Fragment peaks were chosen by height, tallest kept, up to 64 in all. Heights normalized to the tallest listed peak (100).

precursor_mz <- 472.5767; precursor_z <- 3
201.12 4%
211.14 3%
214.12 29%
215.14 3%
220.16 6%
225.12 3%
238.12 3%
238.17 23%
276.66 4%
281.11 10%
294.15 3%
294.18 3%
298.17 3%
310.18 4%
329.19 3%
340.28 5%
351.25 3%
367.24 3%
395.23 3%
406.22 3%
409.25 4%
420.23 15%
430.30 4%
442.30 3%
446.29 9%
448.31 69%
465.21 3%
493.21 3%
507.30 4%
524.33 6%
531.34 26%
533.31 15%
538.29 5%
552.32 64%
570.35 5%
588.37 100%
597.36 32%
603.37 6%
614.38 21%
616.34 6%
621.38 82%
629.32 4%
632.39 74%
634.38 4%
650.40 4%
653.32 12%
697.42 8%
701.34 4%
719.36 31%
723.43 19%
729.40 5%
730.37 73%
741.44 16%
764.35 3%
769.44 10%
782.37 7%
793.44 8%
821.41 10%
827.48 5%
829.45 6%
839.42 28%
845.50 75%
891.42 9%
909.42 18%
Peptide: R(+6.02)AGELTEDEVER(+6.02) (good, 90%)
Precursor error: -0.6 ppm; Explained intensity: 7%; Source protein: Small ribosomal subunit protein uS13 (RPS18, P62269); Protein positions: 55-66; Taxon: Homo sapiens; Measured neutral mass: 1414.708 Da; Order not shown by the fragments: R1-E4, E11-R12
Labelled peaks: 310.18 = y2, 409.25 = y3, 538.29 = y4, 653.32 = y5, 782.37 = y6, 420.23 = b4, 533.31 = b5, 764.35 = y6-H2O, 616.34 = b6-H2O

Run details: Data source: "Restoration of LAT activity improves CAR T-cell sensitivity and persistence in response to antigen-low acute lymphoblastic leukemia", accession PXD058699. Sample source (organism): Homo sapiens. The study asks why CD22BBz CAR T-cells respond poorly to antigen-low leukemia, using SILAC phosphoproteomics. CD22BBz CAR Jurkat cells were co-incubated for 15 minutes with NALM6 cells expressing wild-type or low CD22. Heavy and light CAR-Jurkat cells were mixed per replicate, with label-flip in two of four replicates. Proteins were cut into peptides with trypsin. Recorded on Q Exactive HF-X. Where isotope peaks gave a fragment's charge, it was converted to its singly charged m/z.